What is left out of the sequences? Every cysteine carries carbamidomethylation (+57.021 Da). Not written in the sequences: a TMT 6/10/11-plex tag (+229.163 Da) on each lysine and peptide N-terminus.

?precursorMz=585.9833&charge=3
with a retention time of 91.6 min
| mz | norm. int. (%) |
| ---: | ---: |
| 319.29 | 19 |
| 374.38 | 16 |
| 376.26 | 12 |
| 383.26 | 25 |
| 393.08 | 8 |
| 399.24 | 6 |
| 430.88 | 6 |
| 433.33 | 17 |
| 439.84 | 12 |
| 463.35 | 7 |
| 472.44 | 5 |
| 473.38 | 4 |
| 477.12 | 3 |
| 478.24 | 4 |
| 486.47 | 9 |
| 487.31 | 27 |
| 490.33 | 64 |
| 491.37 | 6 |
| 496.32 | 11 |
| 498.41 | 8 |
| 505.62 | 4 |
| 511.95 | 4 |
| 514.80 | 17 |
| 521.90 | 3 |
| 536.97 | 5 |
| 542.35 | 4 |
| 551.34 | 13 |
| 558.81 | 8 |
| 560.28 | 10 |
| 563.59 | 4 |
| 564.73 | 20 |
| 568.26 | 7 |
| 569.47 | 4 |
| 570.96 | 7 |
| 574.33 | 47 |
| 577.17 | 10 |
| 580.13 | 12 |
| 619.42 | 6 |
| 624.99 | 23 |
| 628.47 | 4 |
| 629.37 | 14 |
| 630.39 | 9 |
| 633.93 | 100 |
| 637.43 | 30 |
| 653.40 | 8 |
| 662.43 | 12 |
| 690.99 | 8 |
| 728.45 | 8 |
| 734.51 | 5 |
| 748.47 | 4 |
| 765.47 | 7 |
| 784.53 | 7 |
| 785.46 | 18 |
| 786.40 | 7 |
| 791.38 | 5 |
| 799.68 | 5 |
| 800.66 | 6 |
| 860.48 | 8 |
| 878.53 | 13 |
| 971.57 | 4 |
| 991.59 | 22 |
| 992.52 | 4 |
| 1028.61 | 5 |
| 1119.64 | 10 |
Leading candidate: EFIDGSLQM[Oxidation]GGK
Match confidence: high, 99%
Formula: C71[13C]8H128N16[15N]2O24S
Calculated monoisotopic mass: 1754.9279 Da
Explained intensity: 62%
Backbone bonds with an ion: 7 of 11
Taxon: Homo sapiens
Observed mass: 1754.928 Da
Ions assigned:
376.26,y1+ +K
433.33,y2+ +G
490.33,y3+ +G
637.43,y4+ +M[Oxidation]
319.29,y4++
765.47,y5+ +Q
383.26,y5++
511.95,y8++ +GSL
734.51,b4+
791.38,b5+ +G
991.59,b7+ +SL
496.32,b7++
1119.64,b8+ +Q
633.93,b9++ +M[Oxidation]
662.43,b10++ +G
472.44,y3-H2O+
748.47,y5-NH3+
860.48,b6-H2O+
487.31,b7-H2O++
551.34,b8-H2O++
624.99,b9-H2O++
653.40,b10-H2O++
478.24,a2+
439.84,y6++ or b6++
560.28,b8++ or y9-H2O++
878.53,y6+ or b6+
580.13,precursor-H2O+++
491.37,y3+ isotope
992.52,b7+ isotope

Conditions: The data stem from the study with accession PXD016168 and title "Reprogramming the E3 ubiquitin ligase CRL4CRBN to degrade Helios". Sample origin: Homo sapiens. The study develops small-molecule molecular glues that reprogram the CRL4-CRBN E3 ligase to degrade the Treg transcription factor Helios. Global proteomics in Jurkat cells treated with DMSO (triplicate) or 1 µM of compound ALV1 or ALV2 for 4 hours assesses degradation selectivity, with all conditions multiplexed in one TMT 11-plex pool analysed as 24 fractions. Conditions of this sample: run type: fraction series; strain: Jurkat; material: cells; health: T-cell acute lymphoblastic leukemia cell line; time: 4 hours; tmt channels: vehicle (DMSO) x3, ALV1 1 µM, ALV2 1 µM; fraction: 24. Proteolytic enzyme: trypsin. Mass spectrometer: Orbitrap Fusion Lumos. Fragmentation method: CID. Expect fragment mass errors of up to 0.5 m/z.